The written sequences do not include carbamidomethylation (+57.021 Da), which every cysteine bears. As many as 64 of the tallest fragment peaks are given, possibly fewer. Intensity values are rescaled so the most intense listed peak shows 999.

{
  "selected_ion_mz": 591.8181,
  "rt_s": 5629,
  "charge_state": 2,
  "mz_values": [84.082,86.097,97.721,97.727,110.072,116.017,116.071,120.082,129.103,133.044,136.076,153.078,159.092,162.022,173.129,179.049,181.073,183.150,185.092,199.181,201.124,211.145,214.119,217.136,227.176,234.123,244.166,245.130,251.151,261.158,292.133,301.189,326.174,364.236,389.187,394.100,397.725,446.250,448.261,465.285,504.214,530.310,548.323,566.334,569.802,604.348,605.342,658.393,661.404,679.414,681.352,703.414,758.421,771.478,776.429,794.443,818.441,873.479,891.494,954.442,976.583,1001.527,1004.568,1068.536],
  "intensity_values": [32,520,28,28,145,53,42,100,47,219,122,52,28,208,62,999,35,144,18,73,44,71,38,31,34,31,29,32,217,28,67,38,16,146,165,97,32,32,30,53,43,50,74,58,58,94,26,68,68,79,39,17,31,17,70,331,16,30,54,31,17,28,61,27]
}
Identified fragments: imm L/I 86.097; imm H 110.072; imm C(cam) 133.044; y1 179.049; internal PI-CO 183.150; internal PI 211.145; b2 251.151; y2 292.133; internal IDP 326.174; b3 364.236; y3 389.187; b7^2+ 397.725; b8^2+ 446.250; b4 465.285; y4 504.214; b5-H2O 548.323; b5 566.334; b6-H2O 661.404; b6 679.414; b7-H2O 776.429; b7 794.443; b8-H2O 873.479; b8 891.494
Top hit: LHLTTIDPIC (99%)
PTMs: only the fixed ones; Elemental formula: C52H87N13O16S; Calculated mass: 1181.6114 Da; Mass error: +8.6 ppm; Backbone bonds with an ion: 8 of 9; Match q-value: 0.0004; Species: Nematostella vectensis; Neutral mass: 1181.622 Da; Cleavage: one end was not made by the enzyme; Order not fixed by the main ion series: L1-H2

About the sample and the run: The sample derives from Nematostella vectensis. The study asks how abiotic stress affects venom (toxin) production in the sea anemone Nematostella vectensis from populations along a latitudinal cline. For proteomics, female polyps from a Massachusetts and a North Carolina population were exposed to a combined stress (heat, salinity, UV) or kept at control conditions, and their proteomes were compared by label-free quantification, with control and stress samples run in pairs and technical triplicates. The protease used was trypsin. Setup: Q Exactive, HCD.